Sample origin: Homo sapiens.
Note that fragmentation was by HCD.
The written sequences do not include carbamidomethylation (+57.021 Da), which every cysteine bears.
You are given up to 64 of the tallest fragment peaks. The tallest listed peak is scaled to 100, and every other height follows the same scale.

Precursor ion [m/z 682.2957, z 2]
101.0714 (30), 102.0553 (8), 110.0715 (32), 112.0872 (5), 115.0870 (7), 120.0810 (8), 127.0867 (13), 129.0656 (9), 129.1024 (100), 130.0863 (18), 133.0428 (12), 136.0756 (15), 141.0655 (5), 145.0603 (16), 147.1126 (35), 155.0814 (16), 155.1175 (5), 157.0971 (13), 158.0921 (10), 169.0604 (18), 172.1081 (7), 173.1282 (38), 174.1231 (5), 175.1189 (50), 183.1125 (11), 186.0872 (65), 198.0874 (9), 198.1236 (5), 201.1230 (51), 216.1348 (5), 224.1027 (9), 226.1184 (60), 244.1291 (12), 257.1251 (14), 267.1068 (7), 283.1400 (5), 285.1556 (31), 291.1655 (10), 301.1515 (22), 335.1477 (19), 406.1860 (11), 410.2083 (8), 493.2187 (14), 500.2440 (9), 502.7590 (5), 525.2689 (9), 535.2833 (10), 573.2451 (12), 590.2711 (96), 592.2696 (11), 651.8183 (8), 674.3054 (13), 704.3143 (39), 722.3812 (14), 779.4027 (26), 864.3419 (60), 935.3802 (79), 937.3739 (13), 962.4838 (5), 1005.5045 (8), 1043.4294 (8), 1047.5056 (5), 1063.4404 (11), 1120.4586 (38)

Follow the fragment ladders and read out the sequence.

At charge 2+, a precursor m/z of 682.2957 gives a neutral mass of 1362.577 Da.

With water plus a proton (19.018) as the starting point, the y ladder from the C-terminus reads:
y1 175.1189: +156.1011 = R
y2 335.1477: +160.0288 = C(+57.02)
y3 406.1860: +71.0383 = A
y4 493.2187: +87.0327 = S
y5 590.2711: +97.0524 = P
y6 704.3143: +114.0432 = N
y7 864.3419: +160.0276 = C(+57.02)
y8 935.3802: +71.0383 = A
y9 1063.4404: +128.0602 = Q
y10 1120.4586: +57.0182 = G
Last y ion to whole peptide (MH+): 243.13 = possibly D + K, or R + S

Series: b; read from: N-terminus; start: a proton (1.007):
b(n) 145.0603: +144.0530 = possibly G + S
b(n) 244.1291: +99.0688 = V
b(n) 301.1515: +57.0224 = G
b(n) 500.2440: +199.0925 = possibly A + Q

Together the steps give <144.0530>VGQACNPSACR, with each open stretch written as its mass.

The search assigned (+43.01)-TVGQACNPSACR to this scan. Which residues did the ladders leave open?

- (+43.01)-T: calculated 144.053, observed 144.0530
The whole peptide comes to 1362.577 Da, against 1362.577 measured.

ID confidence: 99%
Interpreted peaks:
- imm. Q, 101.0714
- imm. R-NH3, 112.0872
- int(VG-CO), 129.1024
- imm. C(cam), 133.0428
- b1, 145.0603
- int(VG), 157.0971
- y1-NH3, 158.0921
- y1, 175.1189
- int(GQ), 186.0872
- a2, 216.1348
- b2-H2O, 226.1184
- b2, 244.1291
- int(GQA), 257.1251
- b3-H2O, 283.1400
- int(VGQ), 285.1556
- b3, 301.1515
- y2, 335.1477
- y3, 406.1860
- y4, 493.2187
- b5, 500.2440
- y5-NH3, 573.2451
- y5, 590.2711
- y6, 704.3143
- y7, 864.3419
- y8, 935.3802
- y9, 1063.4404
- y10, 1120.4586